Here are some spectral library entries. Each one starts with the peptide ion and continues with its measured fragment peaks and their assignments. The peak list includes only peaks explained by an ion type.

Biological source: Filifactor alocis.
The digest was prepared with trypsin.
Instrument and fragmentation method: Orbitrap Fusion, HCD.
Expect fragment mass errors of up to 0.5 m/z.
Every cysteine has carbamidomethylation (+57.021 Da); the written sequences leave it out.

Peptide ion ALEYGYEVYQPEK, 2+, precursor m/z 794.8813
147.1 13 y1
157.1 80 a2
185.1 100 b2
276.1 15 y2
314.1 47 b3
373.1 95 y3
374.1 21 y3 13C
449.2 22 a4
483.2 28 y4-H2O
664.2 31 y5
665.2 12 y5 13C
679.1 10 b6-H2O
763.3 28 y6
764.4 16 y6 13C
892.3 64 y7
893.3 12 y7 13C
925.2 10 b8
1055.5 30 y8
1112.4 68 y9
1113.4 42 y9 13C
1275.5 41 y10
1276.5 41 y10 13C
1404.6 26 y11
1405.5 14 y11 13C
Est. probability: 0.99

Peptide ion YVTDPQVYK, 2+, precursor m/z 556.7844
147.0 4 y1
235.0 100 a2
263.1 24 b2
310.1 10 y2
364.2 3 b3
409.2 10 y3
410.2 2 y3 13C
634.3 66 y5
635.3 18 y5 13C
749.3 12 y6
750.3 4 y6 13C
850.4 67 y7
851.3 25 y7 13C
949.4 12 y8
950.6 3 y8 13C
Est. probability: 0.99

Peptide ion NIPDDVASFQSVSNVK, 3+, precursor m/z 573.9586
147.0 10 y1
200.1 100 a2
228.1 25 b2
278.1 7 b5++
363.2 8 b7++
381.2 9 y7++
447.2 31 y4
498.1 13 y9++
546.3 12 y5
633.3 36 y6
634.3 13 y6 13C
737.9 14 b14++ or y14-H2O++
746.9 21 y14++
761.4 21 y7
890.4 8 y8-H2O
908.3 11 y8
995.4 25 y9
996.4 8 y9 13C
1066.5 11 y10
Est. probability: 0.99

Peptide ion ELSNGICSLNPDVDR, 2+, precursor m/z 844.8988
175.2 13 y1
215.1 18 a2
290.1 15 y2
312.2 8 b3-H2O
389.2 19 y3
416.1 9 a4
483.2 26 b5-H2O
486.3 8 y4-H2O
501.2 10 b5
601.2 68 y5
602.2 20 y5 13C
715.2 64 y6
828.4 19 y7
915.4 42 y8
916.4 14 y8 13C
1075.3 100 y9
1076.4 43 y9 13C
1188.5 25 y10
1245.5 33 y11
1246.5 13 y11 13C
1359.4 10 y12
1446.5 12 y13
Est. probability: 0.99